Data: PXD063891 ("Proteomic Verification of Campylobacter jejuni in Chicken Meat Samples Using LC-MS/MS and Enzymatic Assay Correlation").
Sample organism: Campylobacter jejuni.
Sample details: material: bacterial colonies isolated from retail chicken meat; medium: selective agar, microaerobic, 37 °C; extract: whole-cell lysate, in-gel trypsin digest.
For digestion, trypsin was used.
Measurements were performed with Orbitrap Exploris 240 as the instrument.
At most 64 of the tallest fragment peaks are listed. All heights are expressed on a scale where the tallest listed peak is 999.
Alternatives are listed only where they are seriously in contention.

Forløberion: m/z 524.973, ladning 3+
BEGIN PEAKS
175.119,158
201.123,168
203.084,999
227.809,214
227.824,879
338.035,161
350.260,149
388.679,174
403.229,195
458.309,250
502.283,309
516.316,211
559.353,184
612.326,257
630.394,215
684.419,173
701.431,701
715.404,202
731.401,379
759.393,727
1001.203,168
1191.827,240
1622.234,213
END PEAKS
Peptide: LMRPNFIAATGLLR
Posterior probability: 99%
Theoretical neutral mass: 1571.8970 Da | Precursor neutral mass: 1571.897 Da
Ions assigned:
* 759.393 = b6
* 701.431 = y7
* 731.401 = a6
* 612.326 = b5
* 458.309 = y4
* 630.394 = y6
* 559.353 = y5
* 201.123 = b3++
* 175.119 = y1